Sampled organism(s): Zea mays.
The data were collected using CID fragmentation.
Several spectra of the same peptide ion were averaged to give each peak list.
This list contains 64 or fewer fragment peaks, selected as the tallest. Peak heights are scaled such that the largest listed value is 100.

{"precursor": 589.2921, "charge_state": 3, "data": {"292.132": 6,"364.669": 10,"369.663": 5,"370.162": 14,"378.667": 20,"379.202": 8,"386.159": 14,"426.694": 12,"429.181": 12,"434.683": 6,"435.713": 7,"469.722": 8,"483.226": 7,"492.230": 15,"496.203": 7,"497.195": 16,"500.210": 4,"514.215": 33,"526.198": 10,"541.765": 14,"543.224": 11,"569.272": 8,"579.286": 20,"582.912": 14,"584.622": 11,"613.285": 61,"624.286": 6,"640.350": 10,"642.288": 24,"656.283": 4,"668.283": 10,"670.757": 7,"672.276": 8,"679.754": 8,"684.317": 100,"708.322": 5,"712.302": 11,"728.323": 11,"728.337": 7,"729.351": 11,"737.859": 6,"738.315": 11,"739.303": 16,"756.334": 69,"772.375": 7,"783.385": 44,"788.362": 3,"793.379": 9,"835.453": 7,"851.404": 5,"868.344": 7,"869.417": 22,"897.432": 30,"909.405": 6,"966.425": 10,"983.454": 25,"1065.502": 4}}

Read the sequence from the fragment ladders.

The precursor ion (m/z 589.2921, charge 3+) has a neutral mass of 1764.854 Da.

y ladder (C-terminus first), start = water + proton (19.018):
y? 386.159: +367.141 = residues left unassigned
y? 514.215: +128.056 = Q
y? 613.285: +99.070 = V
y? 684.317: +71.032 = A
y? 783.385: +99.068 = V
y? 897.432: +114.047 = N
Between the last y ion and the whole peptide (MH+): 868.43 = residues left unassigned

b series | from N-terminus | start H+ (1.007):
b2 292.132: +291.125 = a gap consistent with Q + Y
b3 429.181: +137.049 = H
b4 543.224: +114.043 = N
b5 642.288: +99.064 = V
b6 756.334: +114.046 = N
b7 869.417: +113.083 = L/I
b8 983.454: +114.037 = N

Together the steps give <gap 291.125>HNVNLNVAVQ<gap 367.141>, with each open stretch written as its mass. L is written for L/I.

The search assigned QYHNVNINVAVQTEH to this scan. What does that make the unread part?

QY accounts for the 291.125 gap (calc. 291.122).
TEH accounts for the 367.141 gap (calc. 367.149).
The whole peptide comes to 1764.854 Da, against 1764.854 measured.

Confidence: secure
Fragment annotation:
684.32	y6
756.33	b6
613.29	y5
783.39	y7
514.22	y4
897.43	y8
983.45	b8
642.29	b5
869.42	b7
378.67	b6++
739.30	b6-NH3
497.20	y4-NH3
492.23	b8++
386.16	y3
541.77	b9++
370.16	b6-NH3++
426.69	b7-NH3++
429.18	b3
738.32	b6-H2O
543.22	b4
729.35	y13-NH3++
526.20	b4-NH3
966.43	b8-NH3
496.20	y4-H2O
483.23	b8-H2O++
728.34	a6
624.29	b5-H2O
737.86	y13++
292.13	b2
369.66	b6-H2O++
851.40	b7-H2O
1065.50	b9-NH3